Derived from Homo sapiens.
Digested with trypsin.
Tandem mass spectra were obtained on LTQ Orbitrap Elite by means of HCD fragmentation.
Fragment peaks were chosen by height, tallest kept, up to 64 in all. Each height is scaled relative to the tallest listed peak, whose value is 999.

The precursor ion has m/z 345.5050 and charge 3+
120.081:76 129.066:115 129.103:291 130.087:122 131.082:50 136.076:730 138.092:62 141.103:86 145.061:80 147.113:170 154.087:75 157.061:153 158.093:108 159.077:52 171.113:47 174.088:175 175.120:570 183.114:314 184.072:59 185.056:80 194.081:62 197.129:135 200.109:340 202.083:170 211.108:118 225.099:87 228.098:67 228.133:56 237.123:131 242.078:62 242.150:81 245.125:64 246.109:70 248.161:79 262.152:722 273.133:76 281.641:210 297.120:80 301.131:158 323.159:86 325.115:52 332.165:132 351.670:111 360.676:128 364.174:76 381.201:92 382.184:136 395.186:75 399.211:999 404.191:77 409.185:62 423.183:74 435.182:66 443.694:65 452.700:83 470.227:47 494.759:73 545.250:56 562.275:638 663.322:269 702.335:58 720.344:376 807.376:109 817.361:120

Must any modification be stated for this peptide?
No modifications to list.

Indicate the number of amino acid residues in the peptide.
A total of 9 residues.

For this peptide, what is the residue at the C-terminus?
Arginine, written R.

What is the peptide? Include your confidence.
* LNSGTYHSR (99%)

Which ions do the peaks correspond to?
399.211 (y(3)); 136.076 (imm. Y); 262.152 (y(2)); 562.275 (y(4)); 175.120 (y(1)); 720.344 (y(6)); 200.109 (y(3)(2+)); 663.322 (y(5)); 281.641 (y(4)(2+)); 174.088 (internal-NS-28); 202.083 (internal-NS); 301.131 (internal-YH); 382.184 (y(3)-17); 332.165 (y(5)(2+)); 360.676 (y(6)(2+)); 211.108 (b(2)-17); 351.670 (y(6)-18(2+)); 807.376 (y(7)); 158.093 (y(1)-17); 381.201 (y(3)-18); 225.099 (internal-HS); 323.159 (y(5)-18(2+)); 452.700 (y(8)-17(2+)); 145.061 (internal-SG); 404.191 (y(7)(2+)); 273.133 (internal-YH-28); 395.186 (y(7)-18(2+)); 246.109 (internal-SGT); 228.098 (internal-SGT-18); 245.125 (y(2)-17); 184.072 (internal-NS-18); 702.335 (y(6)-18); 545.250 (y(4)-17); 228.133 (b(2)); 159.077 (internal-GT); 131.082 (internal-GT-28)

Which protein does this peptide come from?
Transcriptional coactivator YAP1 (YAP1, P46937), residues 386 to 394.

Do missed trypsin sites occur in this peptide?
No missed sites.